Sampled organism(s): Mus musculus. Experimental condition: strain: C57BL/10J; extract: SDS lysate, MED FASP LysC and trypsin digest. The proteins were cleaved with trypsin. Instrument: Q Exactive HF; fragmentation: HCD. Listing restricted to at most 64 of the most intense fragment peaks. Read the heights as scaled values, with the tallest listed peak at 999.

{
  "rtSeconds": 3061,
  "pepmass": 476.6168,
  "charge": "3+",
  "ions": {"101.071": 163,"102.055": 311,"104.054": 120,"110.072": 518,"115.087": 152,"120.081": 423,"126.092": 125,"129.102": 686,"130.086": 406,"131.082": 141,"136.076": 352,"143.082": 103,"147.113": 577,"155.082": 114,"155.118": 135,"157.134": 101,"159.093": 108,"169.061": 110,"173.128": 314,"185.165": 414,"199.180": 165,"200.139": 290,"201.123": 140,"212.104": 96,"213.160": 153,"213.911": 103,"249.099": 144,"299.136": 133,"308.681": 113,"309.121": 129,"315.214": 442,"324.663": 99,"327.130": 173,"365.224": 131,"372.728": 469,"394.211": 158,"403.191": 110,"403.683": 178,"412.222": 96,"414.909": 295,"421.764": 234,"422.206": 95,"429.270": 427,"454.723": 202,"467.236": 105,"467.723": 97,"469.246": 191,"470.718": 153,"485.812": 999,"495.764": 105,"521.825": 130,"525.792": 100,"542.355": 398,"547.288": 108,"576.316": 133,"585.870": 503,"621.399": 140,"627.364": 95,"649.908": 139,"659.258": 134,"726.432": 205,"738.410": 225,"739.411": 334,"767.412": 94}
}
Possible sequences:
1) EGASILLDGRRIK (prob. 99%)
Modifications: none; Elemental formula: C61H110N20O19; Calculated mass: 1426.8256 Da; Precursor error: +2.1 ppm; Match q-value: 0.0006; From protein: Methylmalonate-semialdehyde/malonate-semialdehyde dehydrogenase [acylating], mitochondrial (Aldh6a1, Q9EQ20); Location: 377-389; Taxon: Mus musculus
Peaks accounted for: a(1) 102.055, y(1)-H2O 129.102, y(1)-NH3 130.086, y(1) 147.113, b(2)-H2O 169.061, y(3)-NH3 2+ 200.139, y(5) 2+ 315.214, b(4)-H2O 327.130, y(6) 2+ 372.728, y(7) 2+ 429.270, y(8) 2+ 485.812, y(9) 2+ 542.355, b(11)-NH3 2+ 576.316, y(10) 2+ 585.870, y(6)-H2O 726.432